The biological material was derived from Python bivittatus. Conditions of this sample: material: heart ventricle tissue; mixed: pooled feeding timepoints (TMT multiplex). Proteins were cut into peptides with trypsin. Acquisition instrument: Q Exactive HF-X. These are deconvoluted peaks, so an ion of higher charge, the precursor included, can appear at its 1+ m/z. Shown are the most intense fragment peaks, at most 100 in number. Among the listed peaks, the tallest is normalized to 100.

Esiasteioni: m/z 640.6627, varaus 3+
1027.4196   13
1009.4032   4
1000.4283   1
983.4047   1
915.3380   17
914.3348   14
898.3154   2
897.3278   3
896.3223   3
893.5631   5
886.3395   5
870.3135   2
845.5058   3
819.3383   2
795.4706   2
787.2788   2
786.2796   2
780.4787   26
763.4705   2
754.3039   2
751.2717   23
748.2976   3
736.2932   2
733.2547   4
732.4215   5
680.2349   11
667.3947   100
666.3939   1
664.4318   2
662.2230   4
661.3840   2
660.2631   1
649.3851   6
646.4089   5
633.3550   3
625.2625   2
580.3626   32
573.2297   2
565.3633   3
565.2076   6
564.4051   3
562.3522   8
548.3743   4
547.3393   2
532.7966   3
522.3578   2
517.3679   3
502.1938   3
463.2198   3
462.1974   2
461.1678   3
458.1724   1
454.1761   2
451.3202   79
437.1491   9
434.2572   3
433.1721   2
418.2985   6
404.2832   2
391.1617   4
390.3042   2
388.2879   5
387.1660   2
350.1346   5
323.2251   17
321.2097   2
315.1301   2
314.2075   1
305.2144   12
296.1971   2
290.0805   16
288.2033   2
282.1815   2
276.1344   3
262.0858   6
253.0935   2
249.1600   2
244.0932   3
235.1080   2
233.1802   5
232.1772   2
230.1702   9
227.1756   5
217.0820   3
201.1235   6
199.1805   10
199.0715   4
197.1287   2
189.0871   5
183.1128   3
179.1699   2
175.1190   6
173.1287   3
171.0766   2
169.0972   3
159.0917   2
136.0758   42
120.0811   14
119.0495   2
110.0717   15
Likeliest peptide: C(+57.02)EFQDAYLLISEK(+304.21) 0.99
Error: -0.4 ppm; Bonds covered: 11 of 12; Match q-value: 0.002; Protein match: 60 kDa heat shock protein, mitochondrial (HSPD1, A0A9F2RBB2); Protein's organism: Python bivittatus; Observed mass: 1918.966 Da; Order not shown by the fragments: C1-E2
Ion assignments: 120.0811 is imm(F), 136.0758 is imm(Y), 173.1287 is int. IS-CO, 183.1128 is int. IS-H2O, 189.0871 is int. SE-CO, 199.0715 is int. SE-H2O, 199.1805 is int. LL-CO, 201.1235 is int. IS, 217.0820 is int. SE, 227.1756 is int. LL, 235.1080 is int. AY, 244.0932 is int. QD, 262.0858 is a2, 276.1344 is int. FQ, 290.0805 is b2, 296.1971 is int. LIS-H2O, 305.2144 is tag ion, 314.2075 is int. LIS, 315.1301 is int. QDA, 350.1346 is int. DAY, 391.1617 is int. FQD, 437.1491 is b3, 451.3202 is y1, 462.1974 is int. FQDA, 463.2198 is int. DAYL, 562.3522 is y2-H2O, 565.2076 is b4, 580.3626 is y2, 649.3851 is y3-H2O, 662.2230 is b5-H2O, 667.3947 is y3, 680.2349 is b5, 733.2547 is b6-H2O, 751.2717 is b6, 780.4787 is y4, 886.3395 is a7, 893.5631 is y5, 896.3223 is b7-H2O, 914.3348 is b7, 1009.4032 is b8-H2O, 1027.4196 is b8